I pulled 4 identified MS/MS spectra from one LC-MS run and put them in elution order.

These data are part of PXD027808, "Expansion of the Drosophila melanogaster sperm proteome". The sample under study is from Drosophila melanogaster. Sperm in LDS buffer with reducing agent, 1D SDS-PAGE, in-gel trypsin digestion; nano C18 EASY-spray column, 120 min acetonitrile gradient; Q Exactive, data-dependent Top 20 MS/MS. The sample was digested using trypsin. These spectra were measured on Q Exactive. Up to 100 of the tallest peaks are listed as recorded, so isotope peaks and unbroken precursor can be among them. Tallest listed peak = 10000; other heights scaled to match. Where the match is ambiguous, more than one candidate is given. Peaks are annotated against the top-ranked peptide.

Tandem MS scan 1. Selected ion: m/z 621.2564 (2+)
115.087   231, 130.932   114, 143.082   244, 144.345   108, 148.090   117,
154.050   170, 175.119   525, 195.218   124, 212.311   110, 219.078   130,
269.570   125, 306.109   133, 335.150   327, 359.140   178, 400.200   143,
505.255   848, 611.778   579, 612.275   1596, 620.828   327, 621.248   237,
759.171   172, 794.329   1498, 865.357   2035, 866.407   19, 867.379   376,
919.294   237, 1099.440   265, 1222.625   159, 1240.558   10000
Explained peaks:
a2 115.087
b2 143.082
y1 175.119
y2 335.150
b4-H2O 359.140
y4 505.255
y6 794.329
y9 1099.440
Match: AASM(+15.99)AC(+57.02)EGIC(+57.02)R
Assignment confidence: confident, 99%
Other possibilities: none in contention
Mods: oxidation on M4, carbamidomethylation on C6 and carbamidomethylation on C10
Explained intensity: 19%
Observed mass: 1240.498 Da

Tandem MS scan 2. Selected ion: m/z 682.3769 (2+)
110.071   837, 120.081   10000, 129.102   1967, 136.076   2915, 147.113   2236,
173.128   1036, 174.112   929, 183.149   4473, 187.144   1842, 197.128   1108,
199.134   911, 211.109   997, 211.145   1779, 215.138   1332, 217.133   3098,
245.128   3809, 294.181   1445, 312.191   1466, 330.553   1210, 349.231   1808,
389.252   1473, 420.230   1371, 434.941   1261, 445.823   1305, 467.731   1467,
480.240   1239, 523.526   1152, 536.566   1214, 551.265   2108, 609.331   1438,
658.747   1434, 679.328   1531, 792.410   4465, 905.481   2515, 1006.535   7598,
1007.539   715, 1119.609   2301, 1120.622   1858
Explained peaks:
F immonium 120.081
y1-H2O 129.102
y1 147.113
int PI-CO 183.149
int IT-CO 187.144
int IT-H2O 197.128
int PI 211.145
int IT 215.138
a2 217.133
b2 245.128
int PIT-H2O 294.181
int PIT 312.191
y3 420.230
y4 551.265
y5 679.328
y6 792.410
y7 905.481
y8 1006.535
y8 13C 1007.539
y9 1119.609
y9 13C 1120.622
Match: FPITLLQMC(+57.02)LK
Assignment confidence: confident, 99%
Other possibilities: none in contention
Mods: carbamidomethylation on C9
Explained intensity: 72%
Observed mass: 1362.739 Da

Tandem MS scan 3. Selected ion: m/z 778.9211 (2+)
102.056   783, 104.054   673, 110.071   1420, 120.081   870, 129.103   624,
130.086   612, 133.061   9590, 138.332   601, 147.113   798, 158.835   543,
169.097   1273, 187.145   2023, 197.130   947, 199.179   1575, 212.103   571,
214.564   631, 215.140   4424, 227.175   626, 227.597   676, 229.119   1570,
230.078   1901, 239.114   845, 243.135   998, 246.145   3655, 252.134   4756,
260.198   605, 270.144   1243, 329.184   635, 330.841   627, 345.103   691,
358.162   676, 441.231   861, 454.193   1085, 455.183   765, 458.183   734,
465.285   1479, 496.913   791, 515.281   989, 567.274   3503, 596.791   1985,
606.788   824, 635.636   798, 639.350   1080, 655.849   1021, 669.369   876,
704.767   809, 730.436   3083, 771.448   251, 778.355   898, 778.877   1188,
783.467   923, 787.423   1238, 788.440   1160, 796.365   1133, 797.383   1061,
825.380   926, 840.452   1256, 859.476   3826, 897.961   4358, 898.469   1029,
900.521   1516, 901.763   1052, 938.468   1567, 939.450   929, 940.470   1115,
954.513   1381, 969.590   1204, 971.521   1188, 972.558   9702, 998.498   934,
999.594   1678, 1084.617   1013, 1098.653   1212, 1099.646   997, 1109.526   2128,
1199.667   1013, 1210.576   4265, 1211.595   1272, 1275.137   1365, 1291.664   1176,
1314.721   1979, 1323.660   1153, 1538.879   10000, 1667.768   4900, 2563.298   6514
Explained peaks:
a1 102.056
y1-H2O 129.103
y1-NH3 130.086
y1 147.113
a2 215.140
b2 243.135
y2 260.198
b3 358.162
b4-H2O 454.193
b4-NH3 455.183
b5-H2O 567.274
y6 730.436
y7 859.476
y8 972.558
y11 1314.721
Match: EIDNLLEEVEILK
Assignment confidence: confident, 99%
Other possibilities: none in contention
Mods: none
Explained intensity: 23%
Observed mass: 1555.828 Da

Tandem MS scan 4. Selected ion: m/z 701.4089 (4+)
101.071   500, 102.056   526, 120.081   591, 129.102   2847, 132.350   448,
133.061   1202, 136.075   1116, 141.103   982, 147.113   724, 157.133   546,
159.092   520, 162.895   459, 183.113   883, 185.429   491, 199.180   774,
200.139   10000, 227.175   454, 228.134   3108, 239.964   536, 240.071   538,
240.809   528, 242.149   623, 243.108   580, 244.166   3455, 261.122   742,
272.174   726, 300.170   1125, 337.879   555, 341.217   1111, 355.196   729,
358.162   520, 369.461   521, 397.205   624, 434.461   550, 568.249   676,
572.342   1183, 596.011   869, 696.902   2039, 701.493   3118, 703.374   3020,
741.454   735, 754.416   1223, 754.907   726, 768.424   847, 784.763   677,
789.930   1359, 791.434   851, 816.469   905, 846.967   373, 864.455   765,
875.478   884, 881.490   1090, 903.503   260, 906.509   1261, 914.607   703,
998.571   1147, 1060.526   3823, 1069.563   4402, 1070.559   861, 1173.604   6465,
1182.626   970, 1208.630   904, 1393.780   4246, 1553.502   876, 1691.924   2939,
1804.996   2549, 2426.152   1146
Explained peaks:
Q immonium 101.071
F immonium 120.081
y1-H2O 129.102
Y immonium 136.075
y1 147.113
int LAG 242.149
y2 244.166
int LADP 397.205
y12^2 696.902
b7 741.454
y13^2 754.416
y14^2 789.930
y8 906.509
b10 998.571
y9 1069.563
y9 13C 1070.559
b14-NH3 1393.780
y15 1691.924
y16 1804.996
Match: IKDISLAGTVLLADPLLYAQSTFKPK
Assignment confidence: probable, 90%
Other possibilities: none in contention
Mods: none
Explained intensity: 36%
Observed mass: 2801.606 Da